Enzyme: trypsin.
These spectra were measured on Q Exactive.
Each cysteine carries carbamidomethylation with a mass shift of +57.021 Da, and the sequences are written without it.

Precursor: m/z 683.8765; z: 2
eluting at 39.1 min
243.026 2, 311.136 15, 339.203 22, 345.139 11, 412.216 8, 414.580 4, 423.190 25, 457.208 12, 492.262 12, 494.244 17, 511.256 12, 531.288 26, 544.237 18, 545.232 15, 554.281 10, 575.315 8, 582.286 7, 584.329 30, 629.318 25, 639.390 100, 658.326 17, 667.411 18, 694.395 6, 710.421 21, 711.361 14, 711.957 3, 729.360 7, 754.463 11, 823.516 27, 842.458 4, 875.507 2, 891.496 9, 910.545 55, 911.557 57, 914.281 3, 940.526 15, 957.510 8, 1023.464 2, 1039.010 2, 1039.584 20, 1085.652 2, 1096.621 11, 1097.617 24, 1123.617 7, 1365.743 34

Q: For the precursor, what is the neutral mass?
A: Mass (neutral) 1365.738 Da, computed as (m/z − 1.00728) × 2.

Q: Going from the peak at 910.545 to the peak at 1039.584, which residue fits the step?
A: A difference of 129.039 is observed; it matches glutamate (E), residue mass 129.043.

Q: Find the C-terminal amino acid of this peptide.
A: Arginine, written R.

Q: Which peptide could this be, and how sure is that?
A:
1. AGAAGESLAILTHR (confidence 99%)

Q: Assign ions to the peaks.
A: 345.139: internal-AGES, 457.208: b6, 544.237: b7, 575.315: y11-H2O++, 584.329: y11++, 639.390: y5, 710.421: y6, 823.516: y7, 910.545: y8, 1039.584: y9, 1096.621: y10

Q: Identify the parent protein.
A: RNA helicase (CHLRE_06g291150v5, A0A2K3DQE6), residues 676 to 689.

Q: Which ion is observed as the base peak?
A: The m/z 639.390 peak is y5, meaning the last 5 residues (ILTHR), charge 1+.

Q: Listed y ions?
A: y5, y6, y7, y8, y9, y10 and y11.

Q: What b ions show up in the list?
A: b6 and b7.